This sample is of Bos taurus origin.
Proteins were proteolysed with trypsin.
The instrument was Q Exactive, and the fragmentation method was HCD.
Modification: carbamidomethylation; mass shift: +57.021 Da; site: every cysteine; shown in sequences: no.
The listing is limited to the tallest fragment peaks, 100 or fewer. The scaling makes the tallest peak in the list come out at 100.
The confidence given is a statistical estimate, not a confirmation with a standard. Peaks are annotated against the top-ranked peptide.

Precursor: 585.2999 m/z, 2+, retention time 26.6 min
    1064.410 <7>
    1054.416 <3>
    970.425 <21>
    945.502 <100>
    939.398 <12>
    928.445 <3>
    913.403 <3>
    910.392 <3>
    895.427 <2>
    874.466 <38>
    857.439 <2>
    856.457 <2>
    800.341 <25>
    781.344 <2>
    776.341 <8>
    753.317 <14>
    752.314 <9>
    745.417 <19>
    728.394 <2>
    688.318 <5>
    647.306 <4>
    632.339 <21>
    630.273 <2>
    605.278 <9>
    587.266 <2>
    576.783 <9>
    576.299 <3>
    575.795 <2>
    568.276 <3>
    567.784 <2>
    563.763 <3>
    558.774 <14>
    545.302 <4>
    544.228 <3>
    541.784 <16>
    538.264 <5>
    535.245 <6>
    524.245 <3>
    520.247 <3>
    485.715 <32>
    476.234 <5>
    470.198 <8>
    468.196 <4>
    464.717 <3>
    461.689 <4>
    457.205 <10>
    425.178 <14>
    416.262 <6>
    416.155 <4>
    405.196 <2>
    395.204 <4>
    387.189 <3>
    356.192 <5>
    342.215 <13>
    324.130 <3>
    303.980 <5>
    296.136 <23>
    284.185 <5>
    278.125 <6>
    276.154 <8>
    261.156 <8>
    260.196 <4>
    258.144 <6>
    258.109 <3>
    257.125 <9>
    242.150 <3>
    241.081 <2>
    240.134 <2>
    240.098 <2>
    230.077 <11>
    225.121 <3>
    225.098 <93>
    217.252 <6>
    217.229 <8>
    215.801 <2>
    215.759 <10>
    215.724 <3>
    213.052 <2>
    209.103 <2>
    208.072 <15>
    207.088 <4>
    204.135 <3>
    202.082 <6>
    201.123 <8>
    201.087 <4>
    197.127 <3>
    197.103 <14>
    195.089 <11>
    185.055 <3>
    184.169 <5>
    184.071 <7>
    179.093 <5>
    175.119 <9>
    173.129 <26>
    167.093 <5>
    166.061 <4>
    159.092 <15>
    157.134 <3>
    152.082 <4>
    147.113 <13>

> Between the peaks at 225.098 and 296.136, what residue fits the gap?
Subtraction gives 71.038, which matches the residue mass of alanine (A) (71.037).

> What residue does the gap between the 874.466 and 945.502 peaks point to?
Gap 71.036: alanine (A), residue mass 71.037.

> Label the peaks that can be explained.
[(175.12, "y1 +R"), (416.26, "y3 +QI"), (545.30, "y4 +E"), (632.34, "y5 +S"), (745.42, "y6 +L"), (874.47, "y7 +E"), (945.50, "y8 +A"), (541.78, "y9^2 +H"), (225.10, "b2 +SH"), (296.14, "b3 +A"), (425.18, "b4 +E"), (538.26, "b5 +L"), (728.39, "y6-17"), (856.46, "y7-18"), (857.44, "y7-17"), (207.09, "b2-18"), (278.13, "b3-18"), (520.25, "b5-18"), (197.10, "a2"), (576.30, "p-18^2"), (576.78, "p-17^2"), (173.13, "internal LS-28"), (201.09, "internal AE"), (201.12, "internal LS"), (209.10, "internal HA"), (240.10, "internal EQ-18"), (242.15, "internal QI"), (258.11, "internal EQ")]

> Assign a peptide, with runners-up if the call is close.
SHAELSEQIR
P(correct): 99%
Alternative assignments: none close
Looks chimeric with: NDWM(ox)EAEEK (2+, m/z 584.23): y1 147.11, b2 230.08, y2 276.15, y3 405.20, b3 416.16, y4 476.23, y5 605.28, y6 752.31